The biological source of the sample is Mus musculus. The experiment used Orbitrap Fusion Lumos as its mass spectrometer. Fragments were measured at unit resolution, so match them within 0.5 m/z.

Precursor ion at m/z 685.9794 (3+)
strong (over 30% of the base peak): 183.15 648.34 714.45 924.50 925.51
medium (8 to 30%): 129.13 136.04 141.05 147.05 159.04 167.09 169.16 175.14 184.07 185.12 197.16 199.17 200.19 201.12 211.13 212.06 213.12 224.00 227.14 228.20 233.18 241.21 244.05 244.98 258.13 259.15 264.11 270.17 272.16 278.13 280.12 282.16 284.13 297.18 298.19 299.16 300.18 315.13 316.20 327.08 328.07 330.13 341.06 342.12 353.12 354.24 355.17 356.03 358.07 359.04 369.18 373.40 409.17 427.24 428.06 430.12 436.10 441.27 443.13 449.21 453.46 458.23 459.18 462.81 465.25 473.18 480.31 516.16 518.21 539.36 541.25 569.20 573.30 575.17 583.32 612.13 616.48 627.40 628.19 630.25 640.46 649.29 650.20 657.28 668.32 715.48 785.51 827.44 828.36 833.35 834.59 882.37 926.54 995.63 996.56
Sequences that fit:
* ES[Phospho]PPPSAPSMAPISFGFTR [more likely than not, 70%]
* ESPPPS[Phospho]APSMAPISFGFTR [less likely, 20%]
* ESPPPSAPS[Phospho]MAPISFGFTR [less likely, 10%]
Species: Mus musculus | Measured neutral mass: 2054.916 Da
Peaks accounted for (best match): 175.14 y1 | 259.15 y2-NH3 | 297.18 b2 | 473.18 b4-H2O | 480.31 y4 | 627.40 y5 | 648.34 b7-H3PO4 | 657.28 b6-H2O | 714.45 y6 | 827.44 y7 | 924.50 y8 | 925.51 y8 M+1 | 995.63 y9